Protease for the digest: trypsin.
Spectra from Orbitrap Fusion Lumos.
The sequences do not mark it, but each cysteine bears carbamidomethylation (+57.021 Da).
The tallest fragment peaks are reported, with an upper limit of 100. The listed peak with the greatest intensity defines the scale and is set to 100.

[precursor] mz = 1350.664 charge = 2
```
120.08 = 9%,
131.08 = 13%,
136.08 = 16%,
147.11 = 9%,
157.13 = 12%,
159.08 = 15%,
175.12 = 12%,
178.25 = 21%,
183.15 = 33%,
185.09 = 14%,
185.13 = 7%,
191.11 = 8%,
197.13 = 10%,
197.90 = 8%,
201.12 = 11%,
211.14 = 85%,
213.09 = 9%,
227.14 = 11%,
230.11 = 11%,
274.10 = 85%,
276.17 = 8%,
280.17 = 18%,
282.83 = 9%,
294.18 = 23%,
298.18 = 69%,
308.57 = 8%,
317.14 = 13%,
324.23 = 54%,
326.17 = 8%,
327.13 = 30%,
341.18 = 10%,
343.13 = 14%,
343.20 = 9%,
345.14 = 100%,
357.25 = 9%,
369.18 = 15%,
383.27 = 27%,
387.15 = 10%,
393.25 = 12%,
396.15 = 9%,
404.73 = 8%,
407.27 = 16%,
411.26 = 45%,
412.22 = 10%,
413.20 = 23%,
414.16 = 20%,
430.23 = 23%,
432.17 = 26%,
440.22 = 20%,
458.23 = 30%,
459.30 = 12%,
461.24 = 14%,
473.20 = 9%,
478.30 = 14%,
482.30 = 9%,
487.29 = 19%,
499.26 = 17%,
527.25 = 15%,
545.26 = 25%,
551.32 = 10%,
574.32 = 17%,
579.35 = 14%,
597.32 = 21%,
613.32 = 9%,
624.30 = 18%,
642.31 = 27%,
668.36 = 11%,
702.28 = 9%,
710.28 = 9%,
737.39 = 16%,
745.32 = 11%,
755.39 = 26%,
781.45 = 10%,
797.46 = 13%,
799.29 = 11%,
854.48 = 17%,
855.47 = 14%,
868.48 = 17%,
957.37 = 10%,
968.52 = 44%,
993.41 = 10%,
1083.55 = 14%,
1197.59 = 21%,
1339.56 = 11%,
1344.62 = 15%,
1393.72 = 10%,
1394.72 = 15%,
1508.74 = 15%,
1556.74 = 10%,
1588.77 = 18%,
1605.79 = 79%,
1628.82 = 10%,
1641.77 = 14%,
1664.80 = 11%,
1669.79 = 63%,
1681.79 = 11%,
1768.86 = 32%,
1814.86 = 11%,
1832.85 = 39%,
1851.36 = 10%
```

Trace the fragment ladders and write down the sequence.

For precursor m/z 1350.664 and charge 2+: neutral mass 2699.313 Da.

y series, C-terminal end first, starting from the mass of water plus a proton (19.018):
y1 147.11: +128.09 = K
y2 294.18: +147.07 = F
y3 407.27: +113.09 = L/I
y4 478.30: +71.03 = A
y5 579.35: +101.05 = T
y7 797.46: +218.11 = tentatively A + F, order unknown
y8 854.48: +57.02 = G
y9 968.52: +114.04 = N
y10 1083.55: +115.03 = D
y11 1197.59: +114.04 = N
y12 1344.62: +147.03 = M(+15.99)
y 1669.79: +325.17 = residues left unassigned
y 1832.85: +163.06 = Y
Difference between MH+ and the last y ion: 867.47 = residues left unassigned

Reading the b ions from the N-terminus, with a proton (1.007) as the start:
b2 159.08: +158.07 = tentatively A + S, or G + T, order unknown
b3 274.10: +115.02 = D
b4 345.14: +71.04 = A
b5 458.23: +113.09 = L/I
b6 545.26: +87.03 = S
b7 642.31: +97.05 = P
b8 755.39: +113.08 = L/I
b9 868.48: +113.09 = L/I

Result: {158.07}DALSPLLY{325.17}M(+15.99)NDNG{218.11}TALFK, incomplete where a mass is shown. L stands for leucine or isoleucine, which have the same mass.

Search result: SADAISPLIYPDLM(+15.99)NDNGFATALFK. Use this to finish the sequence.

158.07: SA, 158.069 by calculation
325.17: PDL, 325.164 by calculation
218.11: FA, 218.106 by calculation
Calculated mass 2699.315 Da; observed 2699.313 Da.

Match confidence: 99%
Fragment ions:
345.14  b4
274.10  b3
1605.79  y15-64
298.18  internal ISP
1669.79  y15
324.23  internal PLI
411.26  internal ISPL
968.52  y9
1832.85  y16
1768.86  y16-64
327.13  b4-18
458.23  b5
642.31  b7
755.39  b8
545.26  b6
294.18  y2
430.23  a5
1197.59  y11
440.22  b5-18
487.29  internal PLIY
624.30  b7-18
280.17  internal ISP-18
868.48  b9
854.48  y8
136.08  immonium Y
407.27  y3
737.39  b8-18
159.08  b2
527.25  b6-18
1394.72  y13-64+i
1344.62  y12
1508.74  y14-64
478.30  y4
1083.55  y10
579.35  y5
317.14  a4
797.46  y7
131.08  a2
1393.72  y13-64
120.08  immonium F
473.20  internal PDLM(+15.99)
147.11  y1
702.28  internal PDLM(+15.99)ND
326.17  internal PDL
276.17  y2-18